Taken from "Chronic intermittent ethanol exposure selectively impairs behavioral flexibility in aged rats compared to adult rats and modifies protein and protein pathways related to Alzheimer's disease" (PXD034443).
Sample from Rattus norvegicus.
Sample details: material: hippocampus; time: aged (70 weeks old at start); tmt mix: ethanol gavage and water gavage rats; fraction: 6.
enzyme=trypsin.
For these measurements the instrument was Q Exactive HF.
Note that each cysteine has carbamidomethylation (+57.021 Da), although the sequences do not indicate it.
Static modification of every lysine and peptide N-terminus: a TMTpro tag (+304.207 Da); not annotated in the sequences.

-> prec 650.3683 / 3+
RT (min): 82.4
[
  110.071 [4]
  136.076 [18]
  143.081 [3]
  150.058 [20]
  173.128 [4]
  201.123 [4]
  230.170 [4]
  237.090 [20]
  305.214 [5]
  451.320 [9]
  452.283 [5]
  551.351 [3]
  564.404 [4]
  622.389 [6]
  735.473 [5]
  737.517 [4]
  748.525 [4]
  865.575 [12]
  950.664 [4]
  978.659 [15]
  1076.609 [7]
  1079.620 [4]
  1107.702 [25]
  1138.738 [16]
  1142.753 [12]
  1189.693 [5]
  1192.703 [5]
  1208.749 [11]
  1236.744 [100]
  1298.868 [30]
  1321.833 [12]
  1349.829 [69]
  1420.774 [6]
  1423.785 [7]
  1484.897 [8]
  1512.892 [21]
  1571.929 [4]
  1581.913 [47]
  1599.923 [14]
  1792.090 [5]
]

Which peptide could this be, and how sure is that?
1) KQIEELYSISM (very high)

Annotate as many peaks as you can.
[(1236.74, "b5"), (1349.83, "b6"), (1581.91, "b8-H2O"), (1107.70, "b4"), (1512.89, "b7"), (237.09, "y2"), (150.06, "y1"), (136.08, "Y immonium"), (978.66, "b3"), (1599.92, "b8"), (865.58, "b2"), (1321.83, "a6"), (1208.75, "a5"), (1484.90, "a7"), (305.21, "whole tag"), (173.13, "int(SI-CO)"), (1571.93, "a8"), (737.52, "b1"), (201.12, "int(SI)"), (950.66, "a3")]

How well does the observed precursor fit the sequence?
Taking 650.3685 as the calculated m/z, the error equals -0.3 ppm.

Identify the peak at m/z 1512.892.
The ion observed at m/z 1512.892 is b7. It represents the first 7 residues (KQIEELY), charge 1+.